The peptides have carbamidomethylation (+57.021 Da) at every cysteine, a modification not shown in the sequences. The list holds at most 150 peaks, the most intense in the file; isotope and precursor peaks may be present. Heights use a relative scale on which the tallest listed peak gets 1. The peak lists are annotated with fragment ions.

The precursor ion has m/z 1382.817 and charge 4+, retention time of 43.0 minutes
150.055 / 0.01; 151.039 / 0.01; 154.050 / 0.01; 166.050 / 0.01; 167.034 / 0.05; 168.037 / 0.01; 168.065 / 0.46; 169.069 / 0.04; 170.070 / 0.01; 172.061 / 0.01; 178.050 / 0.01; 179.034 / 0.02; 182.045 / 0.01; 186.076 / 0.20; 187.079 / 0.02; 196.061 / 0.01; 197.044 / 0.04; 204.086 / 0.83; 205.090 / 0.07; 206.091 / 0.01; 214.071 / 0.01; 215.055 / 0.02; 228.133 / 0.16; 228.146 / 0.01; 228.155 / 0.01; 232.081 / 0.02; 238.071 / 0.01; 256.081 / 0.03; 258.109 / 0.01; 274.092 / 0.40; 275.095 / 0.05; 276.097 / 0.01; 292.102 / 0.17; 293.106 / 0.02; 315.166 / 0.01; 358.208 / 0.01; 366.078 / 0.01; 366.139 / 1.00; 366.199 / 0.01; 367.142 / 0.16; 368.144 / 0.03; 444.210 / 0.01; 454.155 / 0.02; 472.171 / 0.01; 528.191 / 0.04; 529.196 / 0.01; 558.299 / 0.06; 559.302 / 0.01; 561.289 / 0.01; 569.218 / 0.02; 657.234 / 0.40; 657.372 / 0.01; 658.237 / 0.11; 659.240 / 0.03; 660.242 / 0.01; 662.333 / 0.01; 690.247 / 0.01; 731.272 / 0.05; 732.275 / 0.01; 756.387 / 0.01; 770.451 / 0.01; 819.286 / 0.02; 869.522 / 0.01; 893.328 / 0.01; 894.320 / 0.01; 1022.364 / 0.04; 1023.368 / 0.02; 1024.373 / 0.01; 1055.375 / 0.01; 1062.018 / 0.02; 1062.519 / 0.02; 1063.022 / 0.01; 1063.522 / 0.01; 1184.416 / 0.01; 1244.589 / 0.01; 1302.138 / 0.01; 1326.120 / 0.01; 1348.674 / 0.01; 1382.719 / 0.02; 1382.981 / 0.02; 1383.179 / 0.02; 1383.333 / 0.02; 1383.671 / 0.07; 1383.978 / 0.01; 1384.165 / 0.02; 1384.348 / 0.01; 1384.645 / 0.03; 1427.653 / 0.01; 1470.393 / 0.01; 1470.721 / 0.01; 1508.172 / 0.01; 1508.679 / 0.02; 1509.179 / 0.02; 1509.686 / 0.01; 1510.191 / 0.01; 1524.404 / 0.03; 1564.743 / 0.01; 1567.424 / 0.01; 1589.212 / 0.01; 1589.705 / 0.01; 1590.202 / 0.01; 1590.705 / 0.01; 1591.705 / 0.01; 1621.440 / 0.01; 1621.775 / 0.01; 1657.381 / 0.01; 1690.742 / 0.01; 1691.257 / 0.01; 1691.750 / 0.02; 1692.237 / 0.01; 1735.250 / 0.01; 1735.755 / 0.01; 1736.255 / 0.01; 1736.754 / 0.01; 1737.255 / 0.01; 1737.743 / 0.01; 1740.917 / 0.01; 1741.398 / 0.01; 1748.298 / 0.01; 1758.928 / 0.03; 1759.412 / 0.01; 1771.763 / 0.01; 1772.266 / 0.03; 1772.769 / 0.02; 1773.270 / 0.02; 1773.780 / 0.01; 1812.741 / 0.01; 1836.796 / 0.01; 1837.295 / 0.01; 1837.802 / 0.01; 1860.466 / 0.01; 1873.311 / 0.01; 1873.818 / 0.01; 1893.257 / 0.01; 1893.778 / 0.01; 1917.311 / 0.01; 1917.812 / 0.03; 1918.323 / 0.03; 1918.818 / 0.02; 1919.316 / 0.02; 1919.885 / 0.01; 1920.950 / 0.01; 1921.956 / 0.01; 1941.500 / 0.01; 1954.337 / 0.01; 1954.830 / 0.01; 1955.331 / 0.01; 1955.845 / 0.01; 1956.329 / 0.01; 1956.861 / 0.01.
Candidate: none found
Neutral mass: 5527.239 Da

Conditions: Tissue samples come in paired C and N pieces from nine donors (G2–G10), possibly cancer and adjacent normal tissue. Plasma and RB samples were processed in triplicate with additional pretreatment variants (SMSC, RPR). Recorded for this sample: material: serum. The proteins had been digested by trypsin. Fragmentation mode: HCD.